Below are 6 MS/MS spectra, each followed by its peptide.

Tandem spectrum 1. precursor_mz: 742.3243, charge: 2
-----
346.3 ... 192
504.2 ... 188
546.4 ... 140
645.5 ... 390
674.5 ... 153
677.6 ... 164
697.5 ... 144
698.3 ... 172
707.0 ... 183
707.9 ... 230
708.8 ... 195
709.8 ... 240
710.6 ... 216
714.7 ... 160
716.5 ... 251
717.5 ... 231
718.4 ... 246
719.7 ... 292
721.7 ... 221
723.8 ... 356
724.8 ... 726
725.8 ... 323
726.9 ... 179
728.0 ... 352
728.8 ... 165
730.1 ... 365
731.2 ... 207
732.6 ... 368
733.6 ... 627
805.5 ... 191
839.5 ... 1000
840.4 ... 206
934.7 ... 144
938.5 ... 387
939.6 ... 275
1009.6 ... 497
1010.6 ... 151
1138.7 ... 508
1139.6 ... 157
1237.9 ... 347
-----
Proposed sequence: M(ox)VVEAVTDM(ox)GEDR
Confidence: probable, 90%
Lower-ranked matches: none close
Mods: oxidation on M1 and oxidation on M9; Molecular formula: C58H98N16O25S2; Bond coverage: 5 of 12; From protein: T-complex protein 1 subunit eta (SELMODRAFT_168086, D8R5K9)
Fragment matches: 839.5 (y7), 733.6 (prec-18^2+), 1138.7 (y10), 1009.6 (y9), 645.5 (b6), 938.5 (y8), 1237.9 (y11), 939.6 (y8 isotope), 840.4 (y7 isotope), 346.3 (b3), 1139.6 (y10 isotope), 1010.6 (y9 isotope), 546.4 (b5)

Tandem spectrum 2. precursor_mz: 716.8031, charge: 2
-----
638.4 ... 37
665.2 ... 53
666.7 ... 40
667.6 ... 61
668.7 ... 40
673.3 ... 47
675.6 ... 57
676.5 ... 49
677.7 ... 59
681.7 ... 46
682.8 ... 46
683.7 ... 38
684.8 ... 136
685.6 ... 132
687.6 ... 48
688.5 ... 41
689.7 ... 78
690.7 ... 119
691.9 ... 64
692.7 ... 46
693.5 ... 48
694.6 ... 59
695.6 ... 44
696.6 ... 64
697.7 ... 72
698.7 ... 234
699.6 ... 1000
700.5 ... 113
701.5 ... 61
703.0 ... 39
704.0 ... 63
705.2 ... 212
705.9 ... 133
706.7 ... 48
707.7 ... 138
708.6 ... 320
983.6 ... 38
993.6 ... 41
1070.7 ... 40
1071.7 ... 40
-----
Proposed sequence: M(ox)AGSSGSSNNFMAR
Confidence: probable, 85%
Lower-ranked matches: none close
Mods: oxidation on M1; Molecular formula: C55H89N19O22S2; Bond coverage: 1 of 13
Fragment matches: 708.6 (prec-17^2+), 707.7 (prec-18^2+), 638.4 (y5)

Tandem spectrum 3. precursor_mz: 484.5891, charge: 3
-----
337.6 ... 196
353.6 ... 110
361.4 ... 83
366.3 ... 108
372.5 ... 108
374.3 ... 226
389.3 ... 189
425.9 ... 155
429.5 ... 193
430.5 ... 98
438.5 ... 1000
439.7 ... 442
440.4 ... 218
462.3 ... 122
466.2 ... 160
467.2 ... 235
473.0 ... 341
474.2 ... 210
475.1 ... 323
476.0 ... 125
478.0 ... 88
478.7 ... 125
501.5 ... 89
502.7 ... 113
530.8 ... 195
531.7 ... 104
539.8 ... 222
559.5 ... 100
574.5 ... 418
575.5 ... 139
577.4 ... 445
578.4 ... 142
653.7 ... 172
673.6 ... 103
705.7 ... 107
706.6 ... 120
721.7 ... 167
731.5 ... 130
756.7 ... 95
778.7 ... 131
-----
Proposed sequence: DKEGFPGFSLINK
Confidence: secure, 99%
Lower-ranked matches: none close
Mods: none; Molecular formula: C67H102N16O20; Bond coverage: 6 of 12; From protein: Uncharacterized protein (SELMODRAFT_140053, D8QNI7)
Fragment matches: 438.5 (y8^2+), 577.4 (b5), 574.5 (y5), 374.3 (y3), 653.7 (b12^2+), 578.4 (b5 isotope), 575.5 (y5 isotope), 778.7 (y7), 731.5 (b7), 366.3 (b7^2+), 361.4 (y6^2+)

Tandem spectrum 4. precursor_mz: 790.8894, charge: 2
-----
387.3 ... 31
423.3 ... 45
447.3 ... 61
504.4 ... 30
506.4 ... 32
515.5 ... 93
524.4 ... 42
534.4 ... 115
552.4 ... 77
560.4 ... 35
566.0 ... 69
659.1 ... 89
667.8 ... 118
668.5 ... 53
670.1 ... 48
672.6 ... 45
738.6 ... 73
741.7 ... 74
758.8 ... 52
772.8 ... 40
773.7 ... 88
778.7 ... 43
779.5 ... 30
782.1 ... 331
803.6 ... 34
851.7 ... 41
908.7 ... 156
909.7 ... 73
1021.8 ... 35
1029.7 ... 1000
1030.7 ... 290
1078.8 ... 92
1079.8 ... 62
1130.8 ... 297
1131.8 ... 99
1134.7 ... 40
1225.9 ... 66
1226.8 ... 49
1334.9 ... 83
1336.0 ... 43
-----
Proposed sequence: VFGFTPENEITNGR
Confidence: secure, 99%
Lower-ranked matches: none close
Mods: none; Molecular formula: C70H105N19O23; Bond coverage: 7 of 13
Fragment matches: 1029.7 (y9), 782.1 (prec-18^2+), 1130.8 (y10), 1030.7 (y9 isotope), 667.8 (y12^2+), 534.4 (b5-18), 1131.8 (y10 isotope), 515.5 (y9^2+), 659.1 (y12-18^2+), 1334.9 (y12), 552.4 (b5), 741.7 (y13^2+), 566.0 (y10^2+), 447.3 (y4), 423.3 (a4), 672.6 (y6-17), 1336.0 (y12 isotope), 778.7 (b7), 524.4 (a5), 1134.7 (b10), 1021.8 (b9), 560.4 (y5), 803.6 (y7)

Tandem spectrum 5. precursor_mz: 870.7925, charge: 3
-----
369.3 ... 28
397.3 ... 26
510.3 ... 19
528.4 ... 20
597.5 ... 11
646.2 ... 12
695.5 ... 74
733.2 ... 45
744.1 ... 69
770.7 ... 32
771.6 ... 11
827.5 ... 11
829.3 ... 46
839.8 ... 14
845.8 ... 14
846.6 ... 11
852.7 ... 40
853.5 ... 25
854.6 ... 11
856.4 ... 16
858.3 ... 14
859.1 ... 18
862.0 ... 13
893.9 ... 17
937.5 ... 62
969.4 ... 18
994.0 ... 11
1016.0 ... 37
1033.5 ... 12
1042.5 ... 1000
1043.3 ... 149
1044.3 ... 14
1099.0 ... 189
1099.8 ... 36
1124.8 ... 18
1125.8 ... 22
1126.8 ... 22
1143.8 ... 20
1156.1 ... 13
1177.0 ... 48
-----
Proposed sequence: EEGVIPLSEGLPVFPQSYLTHAAR
Confidence: probable, 90%
Lower-ranked matches: none close
Mods: none; Molecular formula: C119H184N30O36; Bond coverage: 6 of 23; From protein: ER membrane protein complex subunit 1 (SELMODRAFT_84520, D8R415)
Fragment matches: 1042.5 (y19^2+), 1099.0 (y20^2+), 744.1 (y13^2+), 1177.0 (y22^2+), 829.3 (y15^2+), 733.2 (y20^3+), 397.3 (b4-18), 1125.8 (y10-18), 528.4 (b5), 1143.8 (y10)

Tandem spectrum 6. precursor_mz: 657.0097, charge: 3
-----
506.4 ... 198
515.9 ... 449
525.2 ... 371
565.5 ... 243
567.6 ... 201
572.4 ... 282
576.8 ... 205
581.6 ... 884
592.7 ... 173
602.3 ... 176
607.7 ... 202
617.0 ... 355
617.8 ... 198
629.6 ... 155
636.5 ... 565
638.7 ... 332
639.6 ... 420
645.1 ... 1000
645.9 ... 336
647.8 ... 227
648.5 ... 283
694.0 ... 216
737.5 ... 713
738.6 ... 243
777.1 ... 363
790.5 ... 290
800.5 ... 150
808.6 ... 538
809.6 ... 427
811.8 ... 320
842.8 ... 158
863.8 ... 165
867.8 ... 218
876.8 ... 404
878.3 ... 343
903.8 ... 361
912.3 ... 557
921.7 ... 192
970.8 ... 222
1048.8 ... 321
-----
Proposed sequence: YHTDVLATFIATAM(ox)SIAK
Confidence: secure, 99%
Lower-ranked matches: none close
Mods: oxidation on M14; Molecular formula: C89H141N21O27S; Bond coverage: 9 of 17; From protein: Uncharacterized protein (SELMODRAFT_428388, D8T2M9)
Fragment matches: 581.6 (b10^2+), 737.5 (y7), 636.5 (y6), 912.3 (b17^2+), 808.6 (y8), 876.8 (b16^2+), 525.2 (b9^2+), 903.8 (y17^2+), 617.0 (b11^2+), 1048.8 (b9), 790.5 (y8-18), 738.6 (y7 isotope), 565.5 (y5), 867.8 (b16-18^2+), 694.0 (b13-18^2+), 921.7 (y9), 800.5 (b7)

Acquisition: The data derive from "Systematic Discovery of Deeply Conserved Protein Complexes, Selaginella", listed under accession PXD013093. The analysed material came from Selaginella moellendorffii. For digestion, trypsin was used. The experiment used Orbitrap Fusion Lumos as its mass spectrometer. Fragment tolerance: 0.5 m/z.